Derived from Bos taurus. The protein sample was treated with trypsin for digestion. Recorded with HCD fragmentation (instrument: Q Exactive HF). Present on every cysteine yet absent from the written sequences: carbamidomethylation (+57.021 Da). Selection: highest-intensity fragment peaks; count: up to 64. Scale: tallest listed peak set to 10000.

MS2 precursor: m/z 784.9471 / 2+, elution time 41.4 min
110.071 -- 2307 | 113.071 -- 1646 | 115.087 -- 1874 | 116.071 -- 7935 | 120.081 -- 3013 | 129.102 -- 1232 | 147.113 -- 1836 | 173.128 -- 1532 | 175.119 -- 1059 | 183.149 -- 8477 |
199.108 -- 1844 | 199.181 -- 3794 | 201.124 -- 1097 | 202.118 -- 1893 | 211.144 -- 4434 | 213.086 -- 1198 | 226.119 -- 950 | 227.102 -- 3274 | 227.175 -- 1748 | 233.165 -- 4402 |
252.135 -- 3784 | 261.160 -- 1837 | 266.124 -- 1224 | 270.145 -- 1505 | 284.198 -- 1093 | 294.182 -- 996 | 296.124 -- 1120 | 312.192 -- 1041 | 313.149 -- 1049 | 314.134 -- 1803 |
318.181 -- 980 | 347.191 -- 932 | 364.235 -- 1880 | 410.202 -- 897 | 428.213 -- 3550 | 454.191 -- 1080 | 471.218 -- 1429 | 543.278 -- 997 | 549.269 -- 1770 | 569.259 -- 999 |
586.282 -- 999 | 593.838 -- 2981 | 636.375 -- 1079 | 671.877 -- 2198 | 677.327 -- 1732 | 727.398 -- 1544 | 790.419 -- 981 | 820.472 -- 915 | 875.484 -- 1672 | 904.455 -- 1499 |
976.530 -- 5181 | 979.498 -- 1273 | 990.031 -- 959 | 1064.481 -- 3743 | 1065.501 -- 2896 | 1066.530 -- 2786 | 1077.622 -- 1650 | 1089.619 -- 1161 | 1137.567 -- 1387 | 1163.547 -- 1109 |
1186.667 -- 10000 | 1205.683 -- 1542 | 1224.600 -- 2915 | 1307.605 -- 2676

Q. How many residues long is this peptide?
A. 15 amino acid residues.

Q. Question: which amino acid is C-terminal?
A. Lysine [K].

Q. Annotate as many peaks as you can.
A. [(147.113, "y1"), (347.191, "y3"), (875.484, "y8"), (976.530, "y9"), (1089.619, "y10"), (1186.667, "y11"), (593.838, "y11++"), (270.145, "b3"), (129.102, "y1-H2O"), (252.135, "b3-H2O"), (1205.683, "b12-NH3"), (294.182, "TPL-H2O internal"), (312.192, "TPL internal")]

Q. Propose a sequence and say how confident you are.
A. {"ATPLPITSSQLIAEK": 0.99}
Likely also present: LFGSVCNIQCLEK, 2+, precursor 784.38. Ions: b2 261.160, b3 318.181, y4 549.269, y5 677.327, y7 904.455, y8 1064.481, y9 1163.547, y11 1307.605